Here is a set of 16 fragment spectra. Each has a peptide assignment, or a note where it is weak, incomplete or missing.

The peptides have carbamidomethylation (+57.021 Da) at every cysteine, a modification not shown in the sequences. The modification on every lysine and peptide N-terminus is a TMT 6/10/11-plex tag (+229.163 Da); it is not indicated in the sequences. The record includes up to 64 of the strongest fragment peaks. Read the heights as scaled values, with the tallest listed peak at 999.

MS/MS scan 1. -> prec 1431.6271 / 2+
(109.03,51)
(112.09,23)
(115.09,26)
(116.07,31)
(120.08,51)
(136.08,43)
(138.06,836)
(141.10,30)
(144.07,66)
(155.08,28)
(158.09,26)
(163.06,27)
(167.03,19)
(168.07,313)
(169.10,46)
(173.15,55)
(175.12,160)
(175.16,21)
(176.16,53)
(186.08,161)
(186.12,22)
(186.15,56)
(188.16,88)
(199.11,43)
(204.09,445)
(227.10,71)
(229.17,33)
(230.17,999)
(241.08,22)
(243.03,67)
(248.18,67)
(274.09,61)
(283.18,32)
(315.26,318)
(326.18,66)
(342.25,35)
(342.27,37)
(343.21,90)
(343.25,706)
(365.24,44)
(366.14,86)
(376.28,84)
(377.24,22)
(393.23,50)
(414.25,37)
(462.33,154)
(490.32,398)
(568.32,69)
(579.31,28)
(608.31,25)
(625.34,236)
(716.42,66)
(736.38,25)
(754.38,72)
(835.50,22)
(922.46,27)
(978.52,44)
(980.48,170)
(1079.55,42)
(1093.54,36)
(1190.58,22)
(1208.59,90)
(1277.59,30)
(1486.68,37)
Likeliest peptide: LFPEFDDS(ph)DYDEVPEEGPGAPAR as its M+1 isotope
Estimated confidence: 0.98
Identified fragments: 112.09 [R-NH3 immonium], 120.08 [F immonium], 136.08 [Y immonium], 141.10 [internal AP-CO], 155.08 [internal GP], 158.09 [y1-NH3], 169.10 [internal AP], 175.12 [y1], 199.11 [internal PE-CO], 227.10 [internal PE], 230.17 [cleaved tag], 315.26 [a1], 326.18 [y3-NH3], 343.21 [y3], 343.25 [b1], 414.25 [y4], 462.33 [a2], 490.32 [b2], 568.32 [y6], 608.31 [y7-NH3], 625.34 [y7], 716.42 [b4], 736.38 [y8-H2O], 754.38 [y8], 978.52 [b6], 980.48 [y10], 1079.55 [y11], 1093.54 [b7], 1190.58 [y12-H2O], 1208.59 [y12], 1277.59 [b9-H3PO4], 1486.68 [y14]

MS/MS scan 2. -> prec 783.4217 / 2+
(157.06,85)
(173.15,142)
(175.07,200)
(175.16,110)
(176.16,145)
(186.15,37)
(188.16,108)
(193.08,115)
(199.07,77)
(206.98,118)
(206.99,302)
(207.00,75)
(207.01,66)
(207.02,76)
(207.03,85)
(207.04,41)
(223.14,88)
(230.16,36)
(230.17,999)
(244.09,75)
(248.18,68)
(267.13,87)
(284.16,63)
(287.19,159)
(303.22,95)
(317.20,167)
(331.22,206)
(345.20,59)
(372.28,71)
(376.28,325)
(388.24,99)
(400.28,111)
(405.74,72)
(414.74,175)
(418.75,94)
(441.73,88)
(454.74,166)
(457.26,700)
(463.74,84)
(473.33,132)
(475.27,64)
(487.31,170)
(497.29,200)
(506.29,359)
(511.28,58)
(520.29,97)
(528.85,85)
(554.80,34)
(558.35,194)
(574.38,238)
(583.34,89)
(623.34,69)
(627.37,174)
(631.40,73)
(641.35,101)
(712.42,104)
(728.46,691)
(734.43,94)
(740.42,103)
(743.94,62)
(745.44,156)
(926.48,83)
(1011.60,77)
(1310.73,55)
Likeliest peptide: SAS(ph)PSVPGPTK
Estimated confidence: 0.90
Alternatives: SASPS(ph)VPGPTK [0.10]
Identified fragments (first sequence): 230.17 [cleaved tag], 284.16 [internal PSV], 317.20 [b1], 376.28 [y1], 388.24 [b2], 457.26 [b3-H3PO4], 574.38 [y3], 631.40 [y4], 641.35 [b5-H3PO4], 728.46 [y5], 734.43 [prec-H3PO4++], 740.42 [b6-H3PO4], 1011.60 [y8]

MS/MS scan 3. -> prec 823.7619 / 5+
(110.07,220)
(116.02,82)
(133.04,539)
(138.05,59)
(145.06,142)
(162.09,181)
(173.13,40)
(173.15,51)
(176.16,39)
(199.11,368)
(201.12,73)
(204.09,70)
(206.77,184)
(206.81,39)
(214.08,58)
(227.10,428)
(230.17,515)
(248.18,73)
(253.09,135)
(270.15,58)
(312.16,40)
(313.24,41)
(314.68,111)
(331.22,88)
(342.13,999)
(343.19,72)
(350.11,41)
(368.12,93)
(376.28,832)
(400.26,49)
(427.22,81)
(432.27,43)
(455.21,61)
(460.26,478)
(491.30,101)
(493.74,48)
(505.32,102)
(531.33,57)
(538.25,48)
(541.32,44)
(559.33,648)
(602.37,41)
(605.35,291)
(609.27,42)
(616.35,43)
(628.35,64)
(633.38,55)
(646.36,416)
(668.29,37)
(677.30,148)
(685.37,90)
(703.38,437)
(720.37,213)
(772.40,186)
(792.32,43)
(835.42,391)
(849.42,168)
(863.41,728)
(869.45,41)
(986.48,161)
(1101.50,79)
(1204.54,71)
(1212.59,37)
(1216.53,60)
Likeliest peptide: TEVSGCPEDLTVGRAPTADDDDDDHDDHEDNDK as its M+1 isotope
Estimated confidence: 0.99
Identified fragments: 110.07 [H immonium], 133.04 [C(cam) immonium], 145.06 [internal SG], 173.13 [internal TV-CO], 199.11 [internal PT], 201.12 [internal TV], 227.10 [internal PE], 230.17 [cleaved tag], 253.09 [internal DH], 270.15 [internal APT], 331.22 [b1], 342.13 [internal PED], 368.12 [internal DDH], 376.28 [y1], 432.27 [a2], 455.21 [internal PEDL], 460.26 [b2], 491.30 [y2], 493.74 [y6++], 531.33 [a3], 541.32 [b3-H2O], 559.33 [b3], 605.35 [y3], 628.35 [b4-H2O], 646.36 [b4], 668.29 [y9-H2O++], 677.30 [y9++], 685.37 [b5-H2O], 703.38 [b5], 720.37 [y4], 792.32 [y11++], 835.42 [a6], 849.42 [y5], 863.41 [b6], 986.48 [y6], 1101.50 [y7], 1204.54 [b9], 1216.53 [y8]

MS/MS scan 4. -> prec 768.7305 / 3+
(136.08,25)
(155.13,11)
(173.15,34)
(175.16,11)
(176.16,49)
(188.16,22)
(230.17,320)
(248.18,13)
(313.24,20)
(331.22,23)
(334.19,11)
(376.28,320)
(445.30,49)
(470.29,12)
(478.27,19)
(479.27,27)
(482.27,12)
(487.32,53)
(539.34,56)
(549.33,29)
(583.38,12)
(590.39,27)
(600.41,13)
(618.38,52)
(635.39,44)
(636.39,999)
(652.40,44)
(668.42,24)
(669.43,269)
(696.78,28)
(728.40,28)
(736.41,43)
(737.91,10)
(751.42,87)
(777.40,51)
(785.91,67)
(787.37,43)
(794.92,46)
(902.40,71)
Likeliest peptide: TRLS(ph)PPRASYDDPYK
Estimated confidence: 0.85
Alternatives: TRLSPPRAS(ph)YDDPYK [0.15]
Identified fragments (first sequence): 136.08 [Y immonium], 230.17 [cleaved tag], 331.22 [b1], 376.28 [y1], 470.29 [b2-NH3], 487.32 [b2], 539.34 [y2], 583.38 [b3-NH3], 600.41 [b3], 618.38 [y3-H2O], 636.39 [y3], 669.43 [b4-H3PO4], 728.40 [b11-H3PO4++], 751.42 [y4], 785.91 [b12-H3PO4++]

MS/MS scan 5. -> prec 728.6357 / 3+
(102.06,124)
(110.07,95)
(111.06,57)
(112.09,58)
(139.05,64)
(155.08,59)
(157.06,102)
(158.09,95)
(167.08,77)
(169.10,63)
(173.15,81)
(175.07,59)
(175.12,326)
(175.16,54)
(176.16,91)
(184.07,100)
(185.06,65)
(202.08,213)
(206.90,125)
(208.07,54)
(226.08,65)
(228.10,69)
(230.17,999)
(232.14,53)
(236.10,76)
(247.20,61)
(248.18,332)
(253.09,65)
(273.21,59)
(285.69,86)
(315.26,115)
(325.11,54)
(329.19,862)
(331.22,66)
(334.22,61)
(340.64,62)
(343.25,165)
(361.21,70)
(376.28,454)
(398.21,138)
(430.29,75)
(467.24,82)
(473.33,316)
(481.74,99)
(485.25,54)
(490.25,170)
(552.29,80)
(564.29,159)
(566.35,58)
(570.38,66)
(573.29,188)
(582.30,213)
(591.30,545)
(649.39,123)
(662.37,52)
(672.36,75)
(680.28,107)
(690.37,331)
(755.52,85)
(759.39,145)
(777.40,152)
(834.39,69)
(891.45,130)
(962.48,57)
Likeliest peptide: METVSNASSS(ph)SNPSS(ph)PGR
Estimated confidence: 0.30
Alternatives: METVSNASSSS(ph)NPSS(ph)PGR [0.30]; METVSNASS(ph)SSNPSS(ph)PGR [0.25]; METVSNAS(ph)SSSNPSS(ph)PGR [0.10]
Identified fragments (first sequence): 102.06 [E immonium], 112.09 [R-NH3 immonium], 155.08 [internal PG], 157.06 [internal SS-H2O], 158.09 [y1-NH3], 175.07 [internal SS], 175.12 [y1], 184.07 [internal SN-H2O], 202.08 [internal SN], 230.17 [cleaved tag], 232.14 [y2], 329.19 [y3], 340.64 [y6++], 361.21 [b1], 398.21 [y4-H3PO4], 485.25 [y5-H3PO4], 490.25 [b2], 573.29 [b3-H2O], 582.30 [y6-H3PO4], 591.30 [b3], 662.37 [a4], 672.36 [b4-H2O], 680.28 [y6], 690.37 [b4], 759.39 [b5-H2O], 777.40 [b5], 891.45 [b6], 962.48 [b7]

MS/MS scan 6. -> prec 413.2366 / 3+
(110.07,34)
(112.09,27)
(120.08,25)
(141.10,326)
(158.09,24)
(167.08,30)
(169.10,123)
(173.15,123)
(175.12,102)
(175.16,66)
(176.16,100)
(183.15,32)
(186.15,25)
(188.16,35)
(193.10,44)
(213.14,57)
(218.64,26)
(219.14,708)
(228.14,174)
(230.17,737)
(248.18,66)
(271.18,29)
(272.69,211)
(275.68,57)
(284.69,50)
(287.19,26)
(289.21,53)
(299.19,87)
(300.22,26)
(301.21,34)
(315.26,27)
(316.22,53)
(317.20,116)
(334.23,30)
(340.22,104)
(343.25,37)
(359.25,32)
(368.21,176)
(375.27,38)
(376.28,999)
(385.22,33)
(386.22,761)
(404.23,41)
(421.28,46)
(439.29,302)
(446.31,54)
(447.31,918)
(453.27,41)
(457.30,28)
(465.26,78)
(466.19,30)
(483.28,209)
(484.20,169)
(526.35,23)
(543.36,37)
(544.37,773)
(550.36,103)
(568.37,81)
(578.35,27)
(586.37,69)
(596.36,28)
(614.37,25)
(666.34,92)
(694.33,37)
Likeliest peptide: SS(ph)PLPAK
Estimated confidence: 0.95
Identified fragments: 141.10 [internal PA-CO], 169.10 [internal PA], 230.17 [cleaved tag], 272.69 [y3++], 289.21 [a1], 317.20 [b1], 359.25 [y1-NH3], 376.28 [y1], 386.22 [b2-H3PO4], 447.31 [y2], 466.19 [b2-H2O], 483.28 [b3-H3PO4], 484.20 [b2], 526.35 [y3-H2O], 544.37 [y3], 596.36 [b4-H3PO4], 666.34 [a4], 694.33 [b4]

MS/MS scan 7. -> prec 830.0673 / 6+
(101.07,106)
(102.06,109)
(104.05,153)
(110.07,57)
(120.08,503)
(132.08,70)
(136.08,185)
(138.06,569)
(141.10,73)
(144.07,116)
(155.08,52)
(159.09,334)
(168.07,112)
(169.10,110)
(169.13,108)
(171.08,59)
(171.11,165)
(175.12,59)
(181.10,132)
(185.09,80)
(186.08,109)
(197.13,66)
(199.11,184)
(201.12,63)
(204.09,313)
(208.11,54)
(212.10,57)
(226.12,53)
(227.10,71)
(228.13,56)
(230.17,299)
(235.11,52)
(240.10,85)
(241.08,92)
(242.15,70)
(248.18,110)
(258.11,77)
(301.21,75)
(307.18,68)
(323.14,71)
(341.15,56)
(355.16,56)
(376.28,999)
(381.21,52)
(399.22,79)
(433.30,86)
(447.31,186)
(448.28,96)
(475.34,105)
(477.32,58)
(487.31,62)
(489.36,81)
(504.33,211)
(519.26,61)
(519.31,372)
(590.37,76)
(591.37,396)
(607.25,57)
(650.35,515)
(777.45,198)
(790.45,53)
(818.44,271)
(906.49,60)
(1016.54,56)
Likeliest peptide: unknown

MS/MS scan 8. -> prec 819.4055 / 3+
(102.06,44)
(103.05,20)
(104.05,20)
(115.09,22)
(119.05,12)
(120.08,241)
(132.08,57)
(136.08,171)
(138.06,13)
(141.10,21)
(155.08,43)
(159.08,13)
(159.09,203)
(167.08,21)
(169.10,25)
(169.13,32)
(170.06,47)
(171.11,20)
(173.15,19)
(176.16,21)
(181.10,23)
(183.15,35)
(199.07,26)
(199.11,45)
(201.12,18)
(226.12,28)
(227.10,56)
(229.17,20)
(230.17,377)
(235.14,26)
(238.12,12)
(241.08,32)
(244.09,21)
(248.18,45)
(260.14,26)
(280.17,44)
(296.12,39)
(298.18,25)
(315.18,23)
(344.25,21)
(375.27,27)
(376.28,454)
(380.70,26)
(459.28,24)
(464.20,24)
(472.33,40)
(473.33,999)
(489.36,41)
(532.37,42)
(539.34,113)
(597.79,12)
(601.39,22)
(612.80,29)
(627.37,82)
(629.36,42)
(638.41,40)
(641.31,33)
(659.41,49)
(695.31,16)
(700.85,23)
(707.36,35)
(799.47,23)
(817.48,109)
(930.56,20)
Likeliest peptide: RSSS(ph)MSYVDGFIGTWPK
Estimated confidence: 0.55
Alternatives: RSS(ph)SMSYVDGFIGTWPK [0.20]; RS(ph)SSMSYVDGFIGTWPK [0.15]
Identified fragments (first sequence): 104.05 [M immonium], 120.08 [F immonium], 136.08 [Y immonium], 159.08 [internal GT], 159.09 [W immonium], 171.11 [internal IG], 230.17 [cleaved tag], 315.18 [b4-H3PO4++], 376.28 [y1], 380.70 [b5-H3PO4++], 464.20 [b6-H2O++], 473.33 [y2], 612.80 [b9-H3PO4++], 629.36 [b4-H3PO4], 641.31 [b10-H3PO4++], 659.41 [y3], 799.47 [y5-H2O], 817.48 [y5], 930.56 [y6]

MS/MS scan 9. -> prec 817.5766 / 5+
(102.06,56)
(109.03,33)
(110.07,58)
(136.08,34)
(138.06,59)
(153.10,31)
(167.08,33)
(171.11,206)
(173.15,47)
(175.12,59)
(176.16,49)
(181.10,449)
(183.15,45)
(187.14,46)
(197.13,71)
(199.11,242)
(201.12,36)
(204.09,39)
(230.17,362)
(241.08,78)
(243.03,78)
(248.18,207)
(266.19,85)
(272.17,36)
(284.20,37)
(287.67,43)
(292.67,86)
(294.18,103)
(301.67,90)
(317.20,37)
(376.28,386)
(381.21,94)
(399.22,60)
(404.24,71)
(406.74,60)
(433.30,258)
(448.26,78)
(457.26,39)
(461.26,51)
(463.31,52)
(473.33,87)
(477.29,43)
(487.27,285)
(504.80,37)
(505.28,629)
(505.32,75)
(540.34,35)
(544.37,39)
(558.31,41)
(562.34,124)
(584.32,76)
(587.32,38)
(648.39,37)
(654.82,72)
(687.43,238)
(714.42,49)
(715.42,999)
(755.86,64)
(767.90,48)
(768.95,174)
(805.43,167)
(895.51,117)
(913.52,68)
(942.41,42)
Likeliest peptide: unknown

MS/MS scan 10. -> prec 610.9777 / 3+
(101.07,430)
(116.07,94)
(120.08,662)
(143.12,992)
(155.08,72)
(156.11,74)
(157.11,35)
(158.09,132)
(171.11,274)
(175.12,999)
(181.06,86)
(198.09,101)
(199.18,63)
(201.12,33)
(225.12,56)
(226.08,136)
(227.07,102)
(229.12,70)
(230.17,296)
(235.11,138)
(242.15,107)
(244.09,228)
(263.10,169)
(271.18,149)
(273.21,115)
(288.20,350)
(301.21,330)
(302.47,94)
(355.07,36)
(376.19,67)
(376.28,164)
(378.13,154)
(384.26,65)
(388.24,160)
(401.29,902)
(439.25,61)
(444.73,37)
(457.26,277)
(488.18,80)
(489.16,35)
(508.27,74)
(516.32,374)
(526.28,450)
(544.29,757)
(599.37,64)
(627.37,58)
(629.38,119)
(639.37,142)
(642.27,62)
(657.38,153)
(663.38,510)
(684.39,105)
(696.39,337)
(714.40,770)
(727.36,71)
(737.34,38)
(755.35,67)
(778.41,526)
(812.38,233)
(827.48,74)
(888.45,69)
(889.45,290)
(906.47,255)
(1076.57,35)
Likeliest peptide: ASS(ph)SLGLQDFDLLR
Estimated confidence: 0.85
Alternatives: ASSS(ph)LGLQDFDLLR [0.10]
Identified fragments (first sequence): 101.07 [Q immonium], 120.08 [F immonium], 143.12 [internal LG-CO], 157.11 [y1-H2O], 158.09 [y1-NH3], 171.11 [internal LG], 175.12 [y1], 201.12 [internal SL], 229.12 [internal DL], 230.17 [cleaved tag], 235.11 [internal DF-CO], 242.15 [internal LQ], 244.09 [internal QD], 263.10 [internal DF], 271.18 [y2-NH3], 273.21 [a1], 288.20 [y2], 301.21 [b1], 376.19 [internal FDL], 378.13 [internal DFD], 384.26 [y3-NH3], 388.24 [b2], 401.29 [y3], 444.73 [y7-H2O++], 457.26 [b3-H3PO4], 516.32 [y4], 544.29 [b4-H3PO4], 642.27 [b4], 657.38 [b5-H3PO4], 663.38 [y5], 714.40 [b6-H3PO4], 727.36 [a5], 737.34 [b5-H2O], 755.35 [b5], 778.41 [y6], 812.38 [b6], 827.48 [b7-H3PO4], 888.45 [y7-H2O], 889.45 [y7-NH3], 906.47 [y7], 1076.57 [y9]

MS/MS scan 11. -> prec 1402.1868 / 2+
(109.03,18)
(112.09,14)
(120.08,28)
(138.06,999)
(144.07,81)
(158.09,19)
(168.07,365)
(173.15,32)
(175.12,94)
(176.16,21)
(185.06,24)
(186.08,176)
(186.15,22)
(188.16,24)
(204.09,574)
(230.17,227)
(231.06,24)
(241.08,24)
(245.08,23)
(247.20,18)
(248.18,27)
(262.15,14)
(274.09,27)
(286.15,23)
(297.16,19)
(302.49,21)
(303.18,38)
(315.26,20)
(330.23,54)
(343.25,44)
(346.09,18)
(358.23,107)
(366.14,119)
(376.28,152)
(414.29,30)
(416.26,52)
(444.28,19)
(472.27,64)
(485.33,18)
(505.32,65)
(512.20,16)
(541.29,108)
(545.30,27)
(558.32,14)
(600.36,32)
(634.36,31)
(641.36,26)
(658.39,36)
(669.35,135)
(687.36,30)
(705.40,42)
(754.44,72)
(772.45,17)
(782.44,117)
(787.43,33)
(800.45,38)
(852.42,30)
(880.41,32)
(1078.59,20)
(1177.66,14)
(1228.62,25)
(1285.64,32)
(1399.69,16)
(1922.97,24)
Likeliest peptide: QNS(ph)QLPAQVQNGPSQEELEIQR as its M+1 isotope
Estimated confidence: 0.99
Identified fragments: 112.09 [R-NH3 immonium], 158.09 [y1-NH3], 175.12 [y1], 230.17 [cleaved tag], 286.15 [y2-NH3], 297.16 [internal PAQ], 303.18 [y2], 330.23 [a1], 358.23 [b1], 416.26 [y3], 444.28 [a2], 472.27 [b2], 541.29 [b3-H3PO4], 545.30 [y4], 641.36 [y5-NH3], 658.39 [y5], 669.35 [b4-H3PO4], 782.44 [b5-H3PO4], 787.43 [y6], 852.42 [a5], 880.41 [b5], 1078.59 [b8-H3PO4], 1177.66 [b9-H3PO4], 1228.62 [y10], 1285.64 [y11], 1399.69 [y12], 1922.97 [y17]

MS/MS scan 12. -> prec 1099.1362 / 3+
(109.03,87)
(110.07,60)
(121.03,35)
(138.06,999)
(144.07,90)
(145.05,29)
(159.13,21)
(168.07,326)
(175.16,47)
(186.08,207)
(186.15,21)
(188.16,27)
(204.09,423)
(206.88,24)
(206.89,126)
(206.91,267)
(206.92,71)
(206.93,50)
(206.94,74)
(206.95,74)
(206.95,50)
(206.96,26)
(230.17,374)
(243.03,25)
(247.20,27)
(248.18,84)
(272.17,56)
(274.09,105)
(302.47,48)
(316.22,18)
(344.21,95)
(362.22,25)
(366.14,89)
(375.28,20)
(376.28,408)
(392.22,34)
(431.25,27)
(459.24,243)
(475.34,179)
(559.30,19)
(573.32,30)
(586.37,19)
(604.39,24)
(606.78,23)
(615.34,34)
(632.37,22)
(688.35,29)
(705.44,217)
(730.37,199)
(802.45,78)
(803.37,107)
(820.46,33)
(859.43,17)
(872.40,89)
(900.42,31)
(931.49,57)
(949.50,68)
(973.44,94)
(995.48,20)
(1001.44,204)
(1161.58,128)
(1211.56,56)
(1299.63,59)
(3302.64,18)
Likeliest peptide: unidentified

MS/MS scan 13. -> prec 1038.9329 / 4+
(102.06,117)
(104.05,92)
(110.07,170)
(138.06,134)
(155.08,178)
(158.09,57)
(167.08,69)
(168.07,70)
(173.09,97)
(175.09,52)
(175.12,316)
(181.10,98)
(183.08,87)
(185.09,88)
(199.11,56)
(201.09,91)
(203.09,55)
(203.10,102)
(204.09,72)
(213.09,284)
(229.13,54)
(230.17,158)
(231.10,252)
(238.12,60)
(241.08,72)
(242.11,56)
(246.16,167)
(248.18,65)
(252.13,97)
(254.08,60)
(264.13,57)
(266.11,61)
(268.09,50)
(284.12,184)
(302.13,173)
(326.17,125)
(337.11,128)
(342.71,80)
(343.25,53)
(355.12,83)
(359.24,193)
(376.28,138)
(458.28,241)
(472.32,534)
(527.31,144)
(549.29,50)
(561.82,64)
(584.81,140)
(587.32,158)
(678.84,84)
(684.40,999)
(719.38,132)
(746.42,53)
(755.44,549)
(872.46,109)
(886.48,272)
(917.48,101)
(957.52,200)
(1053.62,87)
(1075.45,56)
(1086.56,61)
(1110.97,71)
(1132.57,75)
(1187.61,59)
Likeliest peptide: not identified

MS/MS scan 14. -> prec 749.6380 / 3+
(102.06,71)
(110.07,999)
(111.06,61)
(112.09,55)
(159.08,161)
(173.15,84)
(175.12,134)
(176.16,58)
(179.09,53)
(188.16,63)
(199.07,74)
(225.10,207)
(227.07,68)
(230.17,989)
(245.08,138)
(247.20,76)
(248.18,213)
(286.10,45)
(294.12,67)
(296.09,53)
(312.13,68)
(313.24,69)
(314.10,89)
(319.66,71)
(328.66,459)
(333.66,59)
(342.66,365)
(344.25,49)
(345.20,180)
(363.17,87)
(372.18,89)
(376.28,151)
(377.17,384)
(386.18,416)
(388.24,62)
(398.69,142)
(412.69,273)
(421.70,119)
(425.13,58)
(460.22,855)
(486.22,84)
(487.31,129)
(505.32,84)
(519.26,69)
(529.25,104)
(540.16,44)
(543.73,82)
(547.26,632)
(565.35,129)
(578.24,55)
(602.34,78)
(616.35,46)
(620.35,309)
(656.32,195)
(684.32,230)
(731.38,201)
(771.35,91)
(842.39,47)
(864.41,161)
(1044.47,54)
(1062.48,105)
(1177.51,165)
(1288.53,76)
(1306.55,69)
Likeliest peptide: DDSHSAEDS(ph)EDEKED as its M+1 isotope
Estimated confidence: 0.99
Identified fragments: 102.06 [E immonium], 110.07 [H immonium], 159.08 [internal SA], 225.10 [internal SH], 230.17 [cleaved tag], 245.08 [y2-H2O], 294.12 [internal SHS-H2O], 312.13 [internal SHS], 333.66 [b4-H2O++], 342.66 [b4++], 345.20 [b1], 377.17 [b5-H2O++], 386.18 [b5++], 412.69 [b6-H2O++], 421.70 [b6++], 460.22 [b2], 486.22 [b7++], 487.31 [internal EK], 519.26 [a3], 529.25 [b3-H2O], 543.73 [b8++], 547.26 [b3], 578.24 [b9-H3PO4++], 602.34 [y3-H2O], 616.35 [internal EKE], 620.35 [y3], 656.32 [a4], 684.32 [b4], 731.38 [y4-H2O], 771.35 [b5], 842.39 [b6], 864.41 [y5], 1062.48 [y7-H3PO4], 1177.51 [y8-H3PO4], 1306.55 [y9-H3PO4]

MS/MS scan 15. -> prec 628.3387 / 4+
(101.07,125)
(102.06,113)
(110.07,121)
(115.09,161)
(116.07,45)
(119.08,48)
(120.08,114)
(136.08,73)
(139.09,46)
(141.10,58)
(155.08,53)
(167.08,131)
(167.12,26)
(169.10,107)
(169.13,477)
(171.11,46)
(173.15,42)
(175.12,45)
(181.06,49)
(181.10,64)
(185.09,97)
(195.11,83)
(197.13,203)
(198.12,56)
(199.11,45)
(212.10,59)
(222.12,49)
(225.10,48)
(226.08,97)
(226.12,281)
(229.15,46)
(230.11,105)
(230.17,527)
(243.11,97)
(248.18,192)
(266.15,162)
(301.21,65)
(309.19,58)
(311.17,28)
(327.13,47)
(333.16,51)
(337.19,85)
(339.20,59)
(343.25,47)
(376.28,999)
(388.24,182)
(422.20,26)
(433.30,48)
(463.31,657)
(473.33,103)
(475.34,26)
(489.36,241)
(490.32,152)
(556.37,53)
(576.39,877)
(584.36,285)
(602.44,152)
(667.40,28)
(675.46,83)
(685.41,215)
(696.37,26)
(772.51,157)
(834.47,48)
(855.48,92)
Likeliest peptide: unknown

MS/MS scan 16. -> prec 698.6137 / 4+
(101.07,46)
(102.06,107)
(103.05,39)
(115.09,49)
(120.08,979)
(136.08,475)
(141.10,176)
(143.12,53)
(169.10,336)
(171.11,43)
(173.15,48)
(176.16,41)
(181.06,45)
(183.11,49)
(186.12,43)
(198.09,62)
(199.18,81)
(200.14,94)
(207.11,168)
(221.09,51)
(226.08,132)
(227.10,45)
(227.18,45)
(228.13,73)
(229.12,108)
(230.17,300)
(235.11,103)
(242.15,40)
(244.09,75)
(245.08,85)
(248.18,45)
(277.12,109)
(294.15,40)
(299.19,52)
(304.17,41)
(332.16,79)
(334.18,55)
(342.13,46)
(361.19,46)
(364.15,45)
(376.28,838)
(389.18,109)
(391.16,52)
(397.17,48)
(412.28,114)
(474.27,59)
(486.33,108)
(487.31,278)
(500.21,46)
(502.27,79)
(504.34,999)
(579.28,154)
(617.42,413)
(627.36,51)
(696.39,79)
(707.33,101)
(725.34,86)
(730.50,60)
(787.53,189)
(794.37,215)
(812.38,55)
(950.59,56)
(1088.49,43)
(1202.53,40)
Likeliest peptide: S(ph)LSQSFENLLDEPAYGLIQK as its M+1 isotope
Estimated confidence: 0.95
Identified fragments: 101.07 [Q immonium], 102.06 [E immonium], 120.08 [F immonium], 136.08 [Y immonium], 141.10 [internal PA-CO], 143.12 [internal GL-CO], 169.10 [internal PA], 171.11 [internal GL], 199.18 [internal LL-CO], 200.14 [internal NL-CO], 207.11 [internal SF-CO], 221.09 [internal YG], 226.08 [internal EN-H2O], 227.10 [internal EP], 227.18 [internal LL], 228.13 [internal NL], 229.12 [internal LD], 230.17 [cleaved tag], 235.11 [internal SF], 242.15 [internal IQ], 244.09 [internal EN], 245.08 [internal DE], 277.12 [internal FE], 332.16 [internal PAY], 334.18 [internal YGL], 342.13 [internal DEP], 364.15 [internal SFE], 376.28 [y1], 389.18 [internal PAYG], 391.16 [internal FEN], 397.17 [b1], 412.28 [b2-H3PO4], 486.33 [y2-H2O], 487.31 [y2-NH3], 502.27 [internal PAYGL], 504.34 [y2], 579.28 [b3-H2O], 617.42 [y3], 627.36 [b4-H3PO4], 707.33 [b4-H2O], 725.34 [b4], 730.50 [y4], 787.53 [y5], 794.37 [b5-H2O], 812.38 [b5], 950.59 [y6], 1088.49 [b7], 1202.53 [b8]

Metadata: Organism: Homo sapiens. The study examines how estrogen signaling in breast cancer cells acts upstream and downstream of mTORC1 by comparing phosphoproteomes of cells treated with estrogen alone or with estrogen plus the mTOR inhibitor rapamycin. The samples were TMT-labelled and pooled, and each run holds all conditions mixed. Cells digested with trypsin, TMT-labelled, phosphopeptide-enriched and fractionated; LC-MS/MS on a Q Exactive. Instrument for these spectra: Q Exactive.